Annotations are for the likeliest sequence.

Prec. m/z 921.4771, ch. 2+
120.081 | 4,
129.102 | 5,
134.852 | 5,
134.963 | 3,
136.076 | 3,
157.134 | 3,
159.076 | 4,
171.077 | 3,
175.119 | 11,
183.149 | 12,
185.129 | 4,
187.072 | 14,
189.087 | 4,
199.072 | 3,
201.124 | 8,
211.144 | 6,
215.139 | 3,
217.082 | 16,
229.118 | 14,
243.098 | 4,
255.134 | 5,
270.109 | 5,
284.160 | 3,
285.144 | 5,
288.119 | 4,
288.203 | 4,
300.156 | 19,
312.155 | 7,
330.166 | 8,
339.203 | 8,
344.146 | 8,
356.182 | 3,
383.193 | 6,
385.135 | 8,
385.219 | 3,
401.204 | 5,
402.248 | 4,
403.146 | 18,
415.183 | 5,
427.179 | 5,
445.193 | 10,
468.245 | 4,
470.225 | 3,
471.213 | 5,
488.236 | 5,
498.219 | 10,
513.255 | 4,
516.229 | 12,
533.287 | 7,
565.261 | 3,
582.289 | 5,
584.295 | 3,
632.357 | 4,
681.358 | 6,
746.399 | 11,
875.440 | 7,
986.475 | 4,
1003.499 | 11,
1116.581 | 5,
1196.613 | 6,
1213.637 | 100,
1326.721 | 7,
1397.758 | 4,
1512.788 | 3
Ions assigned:
1213.64  y10
300.16  int(IDA)
217.08  b2
229.12  int(DI)
187.07  int(DA)
516.23  b5
183.15  int(LP-CO)
746.40  y6
1003.50  y8
175.12  y1
498.22  b5-H2O
445.19  b4
344.15  int(DID)
330.17  b3
201.12  int(DI-CO)
339.20  int(PIQ)
875.44  y7
1326.72  y11
533.29  y4
312.16  b3-H2O
1196.61  y10-NH3
211.14  int(LP)
681.36  int(PIQENV)
415.18  int(DIDA)
427.18  b4-H2O
1116.58  y9
488.24  a5
582.29  int(PIQEN)
288.20  y2
159.08  int(DA-CO)
468.25  int(PIQE)
189.09  a2
986.48  y8-NH3
185.13  int(AL)
402.25  y3
1397.76  y12
632.36  y5
157.13  int(AL-CO)
1512.79  y13
199.07  b2-H2O
385.22  y3-NH3
Top candidate: TDIDALPIQENVMNLR [0.99]
Theoretical neutral mass: 1840.9353 Da
Mass error: +2.4 ppm
Bonds covered: 14 of 15
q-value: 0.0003
Source protein: Peptidase, M20/M25/M40 family (TDE_0816, Q73PI3)
Location: 77-92
Organism: Treponema denticola
Neutral mass: 1840.940 Da

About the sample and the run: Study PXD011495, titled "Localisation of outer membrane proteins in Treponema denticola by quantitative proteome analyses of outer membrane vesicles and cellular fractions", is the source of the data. The sample under study is from Treponema denticola ATCC 35405. Digestion enzyme: trypsin. Which instrument and fragmentation? Q Exactive and HCD.